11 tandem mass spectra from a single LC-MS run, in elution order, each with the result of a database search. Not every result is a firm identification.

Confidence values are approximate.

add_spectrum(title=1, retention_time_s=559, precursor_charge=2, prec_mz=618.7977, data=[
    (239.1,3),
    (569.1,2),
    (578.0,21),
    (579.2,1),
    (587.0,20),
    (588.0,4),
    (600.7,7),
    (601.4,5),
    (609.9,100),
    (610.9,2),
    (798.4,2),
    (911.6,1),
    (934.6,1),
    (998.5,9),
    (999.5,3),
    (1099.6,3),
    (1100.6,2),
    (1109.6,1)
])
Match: HTSLSM(+15.99)ATTGSK (90%)
Elemental formula: C49H85N15O20S
Monoisotopic mass: 1235.5816 Da
Precursor mass error: -0.6 ppm
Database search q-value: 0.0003
Order taken from the database: S3-L4, S5-K12
Fragment ions: 609.9 = precursor-H2O^2+, 998.5 = y10, 1099.6 = y11, 999.5 = y10 M+1, 239.1 = b2, 798.4 = y8, 1100.6 = y11 M+1

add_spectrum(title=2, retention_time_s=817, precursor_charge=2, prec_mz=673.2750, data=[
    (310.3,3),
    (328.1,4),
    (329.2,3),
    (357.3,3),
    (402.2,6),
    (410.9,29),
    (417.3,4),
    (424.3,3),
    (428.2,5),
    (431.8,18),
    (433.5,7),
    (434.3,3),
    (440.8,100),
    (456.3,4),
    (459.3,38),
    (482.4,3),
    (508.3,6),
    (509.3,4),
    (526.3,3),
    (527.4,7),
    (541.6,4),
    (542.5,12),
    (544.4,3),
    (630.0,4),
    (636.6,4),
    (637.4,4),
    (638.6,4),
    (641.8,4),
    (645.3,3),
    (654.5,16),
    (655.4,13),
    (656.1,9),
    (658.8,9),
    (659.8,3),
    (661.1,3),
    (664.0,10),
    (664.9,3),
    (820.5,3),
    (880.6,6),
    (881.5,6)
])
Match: unassigned

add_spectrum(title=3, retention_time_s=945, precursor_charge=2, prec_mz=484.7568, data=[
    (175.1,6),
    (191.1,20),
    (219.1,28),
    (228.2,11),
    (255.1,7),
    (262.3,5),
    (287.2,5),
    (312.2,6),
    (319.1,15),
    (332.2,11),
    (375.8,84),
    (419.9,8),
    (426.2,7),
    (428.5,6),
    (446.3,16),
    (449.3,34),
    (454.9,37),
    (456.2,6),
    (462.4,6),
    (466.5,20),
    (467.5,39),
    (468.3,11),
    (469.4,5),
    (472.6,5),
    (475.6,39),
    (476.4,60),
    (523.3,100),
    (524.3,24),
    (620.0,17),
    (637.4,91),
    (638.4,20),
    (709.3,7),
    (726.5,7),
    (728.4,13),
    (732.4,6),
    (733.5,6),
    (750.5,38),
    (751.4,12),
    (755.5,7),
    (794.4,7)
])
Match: AFINPNHR (99%)
Elemental formula: C43H65N15O11
Monoisotopic mass: 967.4988 Da
Precursor mass error: +0.3 ppm
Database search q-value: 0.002
Order taken from the database: none
Fragment ions: 523.3 = y4, 637.4 = y5, 375.8 = y6^2+, 475.6 = precursor-H2O^2+, 750.5 = y6, 449.3 = y7^2+, 219.1 = b2, 524.3 = y4 M+1, 638.4 = y5 M+1, 191.1 = a2, 446.3 = b4, 319.1 = y5^2+, 751.4 = y6 M+1, 332.2 = b3, 426.2 = y3, 794.4 = b7, 733.5 = y6-NH3, 175.1 = y1, 312.2 = y2, 732.4 = y6-H2O, 262.3 = y4^2+

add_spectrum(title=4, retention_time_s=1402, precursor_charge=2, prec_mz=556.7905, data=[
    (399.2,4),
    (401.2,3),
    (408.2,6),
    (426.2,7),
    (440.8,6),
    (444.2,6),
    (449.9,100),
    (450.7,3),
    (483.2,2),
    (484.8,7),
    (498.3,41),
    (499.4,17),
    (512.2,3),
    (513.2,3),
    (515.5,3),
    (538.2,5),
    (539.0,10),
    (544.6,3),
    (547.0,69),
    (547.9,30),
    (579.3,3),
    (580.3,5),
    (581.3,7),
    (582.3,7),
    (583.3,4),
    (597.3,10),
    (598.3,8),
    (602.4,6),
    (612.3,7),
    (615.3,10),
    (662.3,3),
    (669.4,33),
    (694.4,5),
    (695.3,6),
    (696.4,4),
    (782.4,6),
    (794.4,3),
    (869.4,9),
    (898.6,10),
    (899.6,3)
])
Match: GSVSLGNPPER (95%)
Elemental formula: C46H77N15O17
Monoisotopic mass: 1111.5622 Da
Precursor mass error: +3.8 ppm
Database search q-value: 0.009
Order taken from the database: G1-S2, P9-R11
Fragment ions: 498.3 = y4, 669.4 = y6, 499.4 = y4 M+1, 615.3 = b7, 597.3 = b7-H2O, 869.4 = y8, 426.2 = b5-H2O, 484.8 = y9^2+, 612.3 = y5, 695.3 = b8-NH3, 782.4 = y7, 444.2 = b5, 694.4 = b8-H2O, 401.2 = y3, 483.2 = b6-H2O

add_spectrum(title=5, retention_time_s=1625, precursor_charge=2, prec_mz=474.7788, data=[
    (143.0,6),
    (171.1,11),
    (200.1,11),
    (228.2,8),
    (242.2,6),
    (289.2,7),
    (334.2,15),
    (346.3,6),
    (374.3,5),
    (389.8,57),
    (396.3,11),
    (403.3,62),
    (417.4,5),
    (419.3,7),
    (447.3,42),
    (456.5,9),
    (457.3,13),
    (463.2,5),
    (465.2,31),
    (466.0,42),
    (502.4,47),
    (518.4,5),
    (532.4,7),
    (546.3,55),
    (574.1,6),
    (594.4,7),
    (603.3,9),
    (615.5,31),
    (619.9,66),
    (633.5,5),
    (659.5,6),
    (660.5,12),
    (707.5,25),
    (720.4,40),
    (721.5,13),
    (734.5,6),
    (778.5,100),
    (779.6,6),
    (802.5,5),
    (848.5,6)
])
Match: AVYLVGQAK (99%)
Elemental formula: C44H73N11O12
Monoisotopic mass: 947.5440 Da
Precursor mass error: -1.0 ppm
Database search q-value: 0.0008
Order taken from the database: A1-V2, Q7-A8
Fragment ions: 778.5 = y7, 403.3 = y4, 389.8 = y7^2+, 546.3 = b5, 502.4 = y5, 466.0 = precursor-H2O^2+, 447.3 = b4, 615.5 = y6, 334.2 = b3, 171.1 = b2, 200.1 = y2-H2O, 603.3 = b6, 419.3 = a4, 346.3 = y3, 143.0 = a2, 779.6 = y7 M+1, 518.4 = a5, 802.5 = b8

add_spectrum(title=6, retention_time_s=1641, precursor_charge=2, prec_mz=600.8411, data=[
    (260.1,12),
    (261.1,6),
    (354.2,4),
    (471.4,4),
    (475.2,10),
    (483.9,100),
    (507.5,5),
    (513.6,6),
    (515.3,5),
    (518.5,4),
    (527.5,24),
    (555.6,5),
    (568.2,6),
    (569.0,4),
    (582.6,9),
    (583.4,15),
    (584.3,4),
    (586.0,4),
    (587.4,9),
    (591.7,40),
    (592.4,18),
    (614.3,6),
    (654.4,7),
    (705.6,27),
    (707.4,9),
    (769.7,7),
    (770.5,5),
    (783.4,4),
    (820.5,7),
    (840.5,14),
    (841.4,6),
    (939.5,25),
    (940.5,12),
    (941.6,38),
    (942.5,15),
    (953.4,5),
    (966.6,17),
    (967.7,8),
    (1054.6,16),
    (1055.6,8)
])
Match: FSPVRPQELK (80%); else other (20%)
Fragment ions: 483.9 = y8^2+, 591.7 = precursor-H2O^2+, 941.6 = b8, 527.5 = y9^2+, 966.6 = y8, 1054.6 = b9, 942.5 = b8 M+1, 260.1 = y2, 587.4 = b5, 1055.6 = b9 M+1, 967.7 = y8 M+1, 614.3 = y5

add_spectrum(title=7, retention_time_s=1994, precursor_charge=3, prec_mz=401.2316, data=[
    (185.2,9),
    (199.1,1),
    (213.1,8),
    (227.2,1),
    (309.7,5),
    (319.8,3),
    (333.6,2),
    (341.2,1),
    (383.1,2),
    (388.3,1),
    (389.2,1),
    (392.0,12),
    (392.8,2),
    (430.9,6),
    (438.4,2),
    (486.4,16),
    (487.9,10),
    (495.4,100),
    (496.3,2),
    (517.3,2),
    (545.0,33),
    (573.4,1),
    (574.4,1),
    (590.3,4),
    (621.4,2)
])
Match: IVELEDKLSR (75%); else other (25%)
Fragment ions: 495.4 = y8^2+, 545.0 = y9^2+, 486.4 = y8-H2O^2+ or y4-NH3, 185.2 = a2, 213.1 = b2, 430.9 = y7^2+, 309.7 = y5^2+

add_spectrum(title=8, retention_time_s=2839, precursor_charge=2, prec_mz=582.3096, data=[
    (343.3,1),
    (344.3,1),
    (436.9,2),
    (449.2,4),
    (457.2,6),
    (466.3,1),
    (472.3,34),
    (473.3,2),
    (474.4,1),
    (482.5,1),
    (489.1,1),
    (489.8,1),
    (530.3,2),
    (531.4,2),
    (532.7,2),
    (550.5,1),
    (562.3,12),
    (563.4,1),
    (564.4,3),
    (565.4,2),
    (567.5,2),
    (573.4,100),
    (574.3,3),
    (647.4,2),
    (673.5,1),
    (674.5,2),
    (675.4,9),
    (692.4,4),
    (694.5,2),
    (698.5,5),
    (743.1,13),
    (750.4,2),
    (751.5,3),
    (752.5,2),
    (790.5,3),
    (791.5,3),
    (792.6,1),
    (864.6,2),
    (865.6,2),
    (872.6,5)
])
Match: QYC(+71.04)LIPIDK (55%); else other (45%)
Fragment ions: 573.4 = precursor-H2O^2+, 472.3 = y4, 562.3 = b4-NH3, 675.4 = b5-NH3, 872.6 = y7, 698.5 = y6, 692.4 = b5, 449.2 = b3-NH3, 436.9 = y7^2+, 674.5 = b5-H2O, 473.3 = y4 M+1, 563.4 = b4-NH3 M+1

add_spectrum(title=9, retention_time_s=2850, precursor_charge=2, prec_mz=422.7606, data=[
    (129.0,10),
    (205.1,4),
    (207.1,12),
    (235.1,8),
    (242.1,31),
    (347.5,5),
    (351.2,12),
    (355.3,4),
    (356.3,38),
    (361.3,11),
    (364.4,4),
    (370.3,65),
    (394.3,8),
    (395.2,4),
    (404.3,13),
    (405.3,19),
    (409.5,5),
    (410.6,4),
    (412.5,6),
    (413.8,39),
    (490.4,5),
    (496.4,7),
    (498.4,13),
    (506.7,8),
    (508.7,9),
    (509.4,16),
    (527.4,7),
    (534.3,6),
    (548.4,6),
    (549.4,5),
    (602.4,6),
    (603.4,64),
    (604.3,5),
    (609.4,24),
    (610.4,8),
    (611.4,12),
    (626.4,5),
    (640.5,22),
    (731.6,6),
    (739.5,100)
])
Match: LKIGDLVS (95%)
Elemental formula: C38H69N9O12
Monoisotopic mass: 843.5066 Da
Precursor mass error: +0.1 ppm
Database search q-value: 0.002
Order taken from the database: none
Fragment ions: 739.5 = b7, 370.3 = b7^2+, 603.4 = y6, 413.8 = precursor-H2O^2+, 242.1 = b2, 640.5 = b6, 509.4 = b5-H2O, 394.3 = b4-H2O, 527.4 = b5, 412.5 = b4, 731.6 = y7, 604.3 = y6 M+1, 490.4 = y5, 355.3 = b3, 205.1 = y2

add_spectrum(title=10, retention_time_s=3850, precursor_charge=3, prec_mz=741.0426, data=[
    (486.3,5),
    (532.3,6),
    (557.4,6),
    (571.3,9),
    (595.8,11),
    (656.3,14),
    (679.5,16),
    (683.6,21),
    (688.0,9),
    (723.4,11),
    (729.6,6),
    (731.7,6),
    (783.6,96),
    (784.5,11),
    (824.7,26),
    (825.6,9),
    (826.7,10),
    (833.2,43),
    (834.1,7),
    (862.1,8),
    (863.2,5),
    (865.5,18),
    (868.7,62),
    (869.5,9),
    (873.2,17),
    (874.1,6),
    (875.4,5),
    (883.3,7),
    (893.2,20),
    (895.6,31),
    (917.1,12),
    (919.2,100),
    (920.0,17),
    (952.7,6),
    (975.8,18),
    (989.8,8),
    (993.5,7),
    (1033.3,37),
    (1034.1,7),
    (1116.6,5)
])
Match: unidentified

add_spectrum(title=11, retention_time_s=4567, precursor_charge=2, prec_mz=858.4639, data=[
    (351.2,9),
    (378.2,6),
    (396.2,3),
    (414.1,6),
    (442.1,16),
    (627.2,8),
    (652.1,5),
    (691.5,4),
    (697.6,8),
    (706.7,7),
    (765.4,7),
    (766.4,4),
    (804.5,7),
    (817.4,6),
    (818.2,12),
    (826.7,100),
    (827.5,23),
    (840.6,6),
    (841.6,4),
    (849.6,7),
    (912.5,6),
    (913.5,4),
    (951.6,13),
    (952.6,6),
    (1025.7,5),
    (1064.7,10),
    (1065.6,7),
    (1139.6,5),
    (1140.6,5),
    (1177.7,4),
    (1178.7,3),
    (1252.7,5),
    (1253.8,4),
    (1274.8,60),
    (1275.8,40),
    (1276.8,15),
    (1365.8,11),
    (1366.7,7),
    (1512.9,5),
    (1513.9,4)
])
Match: not identified

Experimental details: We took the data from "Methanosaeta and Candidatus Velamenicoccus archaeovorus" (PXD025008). The sample: run type: fraction series; organism: Methanosaeta and Candidatus Velamenicoccus archaeovorus (enrichment culture); material: cells; medium: methanogenic medium with limonene as carbon source; extract: 10 000 S pellet (10kS cells); fraction: gel slice 10. The protease used was trypsin. Mass spectrometer: LTQ Orbitrap Velos. Fragmentation method: CID. Expect fragment mass errors of up to 0.5 m/z.